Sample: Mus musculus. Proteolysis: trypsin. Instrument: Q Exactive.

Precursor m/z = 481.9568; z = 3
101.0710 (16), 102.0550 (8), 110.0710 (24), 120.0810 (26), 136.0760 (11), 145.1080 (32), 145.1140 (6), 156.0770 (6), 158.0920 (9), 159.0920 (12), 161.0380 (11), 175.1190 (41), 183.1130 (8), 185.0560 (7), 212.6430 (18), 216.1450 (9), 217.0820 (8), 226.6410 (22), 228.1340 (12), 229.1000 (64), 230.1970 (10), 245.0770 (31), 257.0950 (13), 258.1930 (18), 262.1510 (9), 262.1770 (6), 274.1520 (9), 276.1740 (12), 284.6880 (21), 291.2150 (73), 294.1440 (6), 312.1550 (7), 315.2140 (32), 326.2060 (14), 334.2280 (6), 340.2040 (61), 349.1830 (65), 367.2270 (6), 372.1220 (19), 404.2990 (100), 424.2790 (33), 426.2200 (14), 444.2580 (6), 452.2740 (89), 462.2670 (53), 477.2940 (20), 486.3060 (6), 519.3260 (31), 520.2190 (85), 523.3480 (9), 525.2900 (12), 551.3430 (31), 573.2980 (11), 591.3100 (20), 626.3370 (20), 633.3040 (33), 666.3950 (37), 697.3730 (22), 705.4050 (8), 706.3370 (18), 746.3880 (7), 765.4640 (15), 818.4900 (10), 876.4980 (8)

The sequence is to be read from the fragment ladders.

Since the precursor at m/z 481.9568 has charge 3+, its neutral mass is 1442.849 Da.

y ladder, read from the C-terminal end, beginning with water plus a proton (19.018):
y1 291.2150: +272.1972 = K(+144.10)
y2 404.2990: +113.0840 = L/I
y3 519.3260: +115.0270 = D
y4 666.3950: +147.0690 = F
y5 765.4640: +99.0690 = V
From the last y ion to the whole peptide (MH+): 678.39 = unidentified residues

Stepping through the b ions from the N-terminus, beginning from a proton (1.007):
b1 216.1450: +215.1377 = A with the terminal +144.10
b2 315.2140: +99.0690 = V
b3 452.2740: +137.0600 = H
b4 551.3430: +99.0690 = V

The complement of y 765.4640 lies 128.06 from b 551.3430: Q

The peptide in the match is [iTRAQ4plex]-AVHVQVFDLK[iTRAQ4plex], at 1442.849 Da by calculation. These steps cannot tell L from I.

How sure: very high, 99%
Marked peaks:
291.2150,y1+
404.2990,y2+
519.3260,y3+
666.3950,y4+
765.4640,y5+
216.1450,b1+
315.2140,b2+
452.2740,b3+
226.6410,b3++
551.3430,b4+
276.1740,b4++
340.2040,b5++
876.4980,y6-NH3+
424.2790,a3+
523.3480,a4+
228.1340,int VQ
101.0710,immonium Q
110.0710,immonium H
120.0810,immonium F
145.1080,whole tag